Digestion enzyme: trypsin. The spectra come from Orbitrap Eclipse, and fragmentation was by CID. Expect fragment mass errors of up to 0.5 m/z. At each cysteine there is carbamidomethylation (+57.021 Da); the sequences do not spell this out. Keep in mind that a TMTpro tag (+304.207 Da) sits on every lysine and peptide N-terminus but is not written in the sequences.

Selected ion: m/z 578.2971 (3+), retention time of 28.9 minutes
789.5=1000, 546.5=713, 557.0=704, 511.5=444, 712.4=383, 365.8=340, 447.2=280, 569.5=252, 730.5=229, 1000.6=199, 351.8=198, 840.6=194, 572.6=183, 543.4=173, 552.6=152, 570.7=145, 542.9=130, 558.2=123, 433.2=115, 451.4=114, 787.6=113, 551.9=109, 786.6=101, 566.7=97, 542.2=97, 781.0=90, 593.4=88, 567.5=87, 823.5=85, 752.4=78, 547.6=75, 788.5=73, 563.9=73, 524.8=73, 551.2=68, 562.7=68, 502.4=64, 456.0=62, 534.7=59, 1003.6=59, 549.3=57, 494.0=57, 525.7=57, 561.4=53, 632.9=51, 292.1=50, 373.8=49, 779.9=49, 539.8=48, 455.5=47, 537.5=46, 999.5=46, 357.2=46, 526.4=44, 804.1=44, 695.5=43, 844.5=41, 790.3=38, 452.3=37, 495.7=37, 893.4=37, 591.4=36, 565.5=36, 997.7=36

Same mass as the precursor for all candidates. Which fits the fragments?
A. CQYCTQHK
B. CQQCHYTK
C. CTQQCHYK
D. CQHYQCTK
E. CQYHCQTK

CQHYQCTK (D). Matched b and y ions: 3 for A, 5 for B, 3 for C, 14 for D and 8 for E.

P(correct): 0.99
Fragment assignments:
- 365.8: b3²⁺
- 447.2: b4²⁺
- 451.4: y1
- 452.3: y1 13C
- 511.5: b5²⁺
- 552.6: y2
- 572.6: prec-H2O³⁺
- 591.4: b6²⁺
- 593.4: b2
- 712.4: y3
- 730.5: b3
- 823.5: y4-NH3
- 840.6: y4
- 893.4: b4